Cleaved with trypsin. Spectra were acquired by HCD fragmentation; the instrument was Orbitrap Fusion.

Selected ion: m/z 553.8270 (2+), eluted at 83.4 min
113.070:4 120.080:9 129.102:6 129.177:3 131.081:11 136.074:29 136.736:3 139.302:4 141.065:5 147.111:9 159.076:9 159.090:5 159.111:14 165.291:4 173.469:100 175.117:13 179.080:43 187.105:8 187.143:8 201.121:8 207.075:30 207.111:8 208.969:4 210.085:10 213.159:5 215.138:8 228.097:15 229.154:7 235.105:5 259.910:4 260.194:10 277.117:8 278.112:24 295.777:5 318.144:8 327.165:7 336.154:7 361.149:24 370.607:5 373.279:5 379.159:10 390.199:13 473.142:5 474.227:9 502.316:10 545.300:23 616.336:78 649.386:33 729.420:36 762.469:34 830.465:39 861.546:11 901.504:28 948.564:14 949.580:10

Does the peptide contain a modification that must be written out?
No, none.

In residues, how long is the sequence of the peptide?
10 residues.

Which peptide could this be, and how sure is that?
GTSVLFEILK
Match probability: 0.99

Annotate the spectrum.
147.111 -> y1, 260.194 -> y2, 373.279 -> y3, 502.316 -> y4, 649.386 -> y5, 762.469 -> y6, 861.546 -> y7, 948.564 -> y8, 159.076 -> b2, 129.102 -> y1-18, 141.065 -> b2-18, 228.097 -> b3-18, 327.165 -> b4-18, 131.081 -> a2, 545.300 -> precursor-17^2, 390.199 -> internal-LFE, 120.080 -> imm. F

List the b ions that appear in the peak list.
b2.

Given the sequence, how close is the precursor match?
The mass error is +1.0 ppm, as the calculated m/z is 553.8264.

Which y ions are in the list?
y1, y2, y3, y4, y5, y6, y7 and y8.